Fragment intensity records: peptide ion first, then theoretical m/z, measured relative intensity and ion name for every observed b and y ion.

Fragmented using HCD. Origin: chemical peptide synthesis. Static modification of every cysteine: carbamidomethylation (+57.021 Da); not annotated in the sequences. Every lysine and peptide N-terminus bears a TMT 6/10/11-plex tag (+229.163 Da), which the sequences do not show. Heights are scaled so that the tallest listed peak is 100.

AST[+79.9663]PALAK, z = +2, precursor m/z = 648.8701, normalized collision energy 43
  728.4868 ; intensité 72 <y5>
  631.4340 ; intensité 13 <y4>
  560.3969 ; intensité 30 <y3>
  447.3128 ; intensité 56 <y2>
  388.2393 ; intensité 30 <b2>
  376.2757 ; intensité 100 <y1>
  301.2073 ; intensité 70 <b1>

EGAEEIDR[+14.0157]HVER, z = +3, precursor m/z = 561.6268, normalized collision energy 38
  973.4676 ; intensité 25 <b7>
  858.4406 ; intensité 13 <b6>
  754.8807 ; intensité 75 <b11^2+>
  745.3566 ; intensité 40 <b5>
  710.4056 ; intensité 8 <y5>
  690.3595 ; intensité 16 <b10^2+>
  662.8339 ; intensité 23 <y11^2+>
  640.8253 ; intensité 22 <b9^2+>
  616.3140 ; intensité 38 <b4>
  572.2958 ; intensité 20 <b8^2+>
  540.2889 ; intensité 100 <y4>
  534.2833 ; intensité 25 <y8^2+>
  487.2714 ; intensité 31 <b3>
  469.7620 ; intensité 31 <y7^2+>
  416.2343 ; intensité 15 <b2>
  413.2199 ; intensité 8 <y6^2+>
  403.2299 ; intensité 17 <y3>
  359.2128 ; intensité 31 <b1>
  355.7065 ; intensité 76 <y5^2+>
  304.1616 ; intensité 15 <y2>
  270.6481 ; intensité 28 <y4^2+>
  175.1190 ; intensité 92 <y1>

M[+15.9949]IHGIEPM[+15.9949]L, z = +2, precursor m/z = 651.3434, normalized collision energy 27
  926.4967 ; intensité 48 <b6>
  925.4811 ; intensité 2 <y8>
  797.4541 ; intensité 12 <b5>
  684.3701 ; intensité 3 <b4>
  675.3382 ; intensité 1 <y6>
  627.3486 ; intensité 9 <b3>
  585.7961 ; intensité 29 <b8^2+>
  512.2784 ; intensité 13 <b7^2+>
  505.2327 ; intensité 4 <y4>
  490.2897 ; intensité 3 <b2>
  463.7520 ; intensité 15 <b6^2+>
  399.2307 ; intensité 3 <b5^2+>
  376.1901 ; intensité 100 <y3>
  342.6887 ; intensité 3 <b4^2+>
  279.1373 ; intensité 8 <y2>

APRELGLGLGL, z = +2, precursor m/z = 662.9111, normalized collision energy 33
  1193.7203 ; intensité 3 <b10>
  1136.6989 ; intensité 8 <b9>
  1024.6150 ; intensité 41 <y10>
  1023.6149 ; intensité 11 <b8>
  966.5934 ; intensité 10 <b7>
  853.5093 ; intensité 3 <b6>
  796.4879 ; intensité 3 <b5>
  683.4038 ; intensité 5 <b4>
  642.4185 ; intensité 6 <y7>
  597.3638 ; intensité 87 <b10^2+>
  568.8531 ; intensité 100 <b9^2+>
  554.3612 ; intensité 5 <b3>
  529.3344 ; intensité 3 <y6>
  512.8111 ; intensité 15 <y10^2+>
  512.3110 ; intensité 38 <b8^2+>
  483.8003 ; intensité 15 <b7^2+>
  472.3130 ; intensité 2 <y5>
  427.2583 ; intensité 6 <b6^2+>
  398.7476 ; intensité 7 <b5^2+>
  359.2289 ; intensité 7 <y4>
  302.2074 ; intensité 12 <y3>
  301.2073 ; intensité 43 <b1>
  189.1234 ; intensité 33 <y2>
  132.1019 ; intensité 6 <y1>

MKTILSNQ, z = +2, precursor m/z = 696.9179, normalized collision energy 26
  1246.7594 ; intensité 10 <b7>
  1132.7164 ; intensité 11 <b6>
  1045.6844 ; intensité 29 <b5>
  1032.6251 ; intensité 6 <y7>
  932.6003 ; intensité 19 <b4>
  819.5163 ; intensité 7 <b3>
  623.8833 ; intensité 100 <b7^2+>
  566.8619 ; intensité 33 <b6^2+>
  523.3458 ; intensité 72 <b5^2+>
  466.8038 ; intensité 33 <b4^2+>
  461.2354 ; intensité 6 <y4>
  348.1514 ; intensité 7 <y3>
  261.1194 ; intensité 13 <y2>
  147.0764 ; intensité 30 <y1>